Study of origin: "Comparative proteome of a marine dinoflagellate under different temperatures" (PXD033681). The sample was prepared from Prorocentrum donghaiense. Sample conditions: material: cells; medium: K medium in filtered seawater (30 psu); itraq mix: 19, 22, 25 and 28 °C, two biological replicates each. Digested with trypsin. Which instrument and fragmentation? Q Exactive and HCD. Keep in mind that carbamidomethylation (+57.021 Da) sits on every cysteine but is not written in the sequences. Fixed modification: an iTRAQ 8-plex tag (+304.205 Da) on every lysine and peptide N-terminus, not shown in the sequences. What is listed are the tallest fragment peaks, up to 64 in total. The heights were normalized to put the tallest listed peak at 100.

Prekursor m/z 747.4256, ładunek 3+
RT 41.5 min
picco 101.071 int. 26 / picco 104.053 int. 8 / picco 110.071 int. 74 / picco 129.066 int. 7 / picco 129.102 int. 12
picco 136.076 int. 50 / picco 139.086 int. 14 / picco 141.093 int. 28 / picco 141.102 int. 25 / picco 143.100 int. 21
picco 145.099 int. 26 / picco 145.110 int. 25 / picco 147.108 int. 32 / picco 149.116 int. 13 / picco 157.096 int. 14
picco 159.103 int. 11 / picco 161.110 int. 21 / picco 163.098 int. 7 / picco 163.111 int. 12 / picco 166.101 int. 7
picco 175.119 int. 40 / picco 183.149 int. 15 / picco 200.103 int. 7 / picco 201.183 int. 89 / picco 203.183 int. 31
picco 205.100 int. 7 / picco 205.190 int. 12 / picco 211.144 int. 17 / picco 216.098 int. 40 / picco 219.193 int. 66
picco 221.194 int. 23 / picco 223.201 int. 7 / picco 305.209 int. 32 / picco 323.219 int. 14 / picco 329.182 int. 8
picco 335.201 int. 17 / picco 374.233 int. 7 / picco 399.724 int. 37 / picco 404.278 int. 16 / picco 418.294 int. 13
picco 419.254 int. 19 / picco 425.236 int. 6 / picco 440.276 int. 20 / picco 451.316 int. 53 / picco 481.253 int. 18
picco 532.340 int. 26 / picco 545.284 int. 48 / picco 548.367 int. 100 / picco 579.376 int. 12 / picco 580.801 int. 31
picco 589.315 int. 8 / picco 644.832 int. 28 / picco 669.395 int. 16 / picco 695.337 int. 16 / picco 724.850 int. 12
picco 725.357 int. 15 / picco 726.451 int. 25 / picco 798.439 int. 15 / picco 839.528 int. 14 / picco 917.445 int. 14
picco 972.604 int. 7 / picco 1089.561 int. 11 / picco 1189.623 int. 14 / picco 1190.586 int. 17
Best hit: NLHEYQAQIIFQK
Reliability: 99%
Modified residues: only the fixed ones
Precursor error: -1.1 ppm
Matched intensity: 35%
Neutral mass: 2239.255 Da
Cleavage: one end was not made by the enzyme
Peak labels: 101.071: imm Q | 110.071: imm H | 136.076: imm Y | 335.201: b3++ | 399.724: b4++ | 419.254: b1+ | 451.316: y1+ | 481.253: b5++ | 532.340: b2+ | 545.284: b6++ | 579.376: y2+ | 580.801: b7++ | 644.832: b8++ | 669.395: b3+ | 726.451: y3+ | 798.439: b4+ | 839.528: y4+ | 1089.561: b6+